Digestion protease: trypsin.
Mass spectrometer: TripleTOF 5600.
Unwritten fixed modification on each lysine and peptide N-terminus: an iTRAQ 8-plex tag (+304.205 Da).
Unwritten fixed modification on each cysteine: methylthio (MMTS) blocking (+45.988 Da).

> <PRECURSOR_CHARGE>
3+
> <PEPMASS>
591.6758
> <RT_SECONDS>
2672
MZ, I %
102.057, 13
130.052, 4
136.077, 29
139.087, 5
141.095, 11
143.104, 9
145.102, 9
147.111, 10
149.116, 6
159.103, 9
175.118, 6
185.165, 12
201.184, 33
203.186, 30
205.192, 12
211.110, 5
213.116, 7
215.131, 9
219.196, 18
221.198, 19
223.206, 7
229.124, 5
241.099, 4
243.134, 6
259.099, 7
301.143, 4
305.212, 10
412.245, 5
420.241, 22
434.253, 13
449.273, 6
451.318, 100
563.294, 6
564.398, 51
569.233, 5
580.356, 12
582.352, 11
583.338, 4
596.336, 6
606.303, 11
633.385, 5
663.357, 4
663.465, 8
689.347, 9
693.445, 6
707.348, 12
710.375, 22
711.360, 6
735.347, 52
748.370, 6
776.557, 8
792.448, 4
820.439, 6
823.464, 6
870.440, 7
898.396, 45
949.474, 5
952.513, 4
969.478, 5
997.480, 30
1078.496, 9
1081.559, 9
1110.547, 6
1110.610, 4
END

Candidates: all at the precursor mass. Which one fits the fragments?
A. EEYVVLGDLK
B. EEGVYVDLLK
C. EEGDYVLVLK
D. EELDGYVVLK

C, i.e. EEGDYVLVLK. Matching b and y ions: 4 for A, 4 for B, 10 for C and 6 for D.

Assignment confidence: high
Peak annotations:
- 136.08: imm Y
- 305.21: cleaved tag
- 434.25: b1
- 451.32: y1
- 563.29: b2
- 564.40: y2
- 663.47: y3
- 707.35: a4
- 735.35: b4
- 776.56: y4
- 898.40: b5
- 969.48: a6
- 997.48: b6
- 1110.55: b7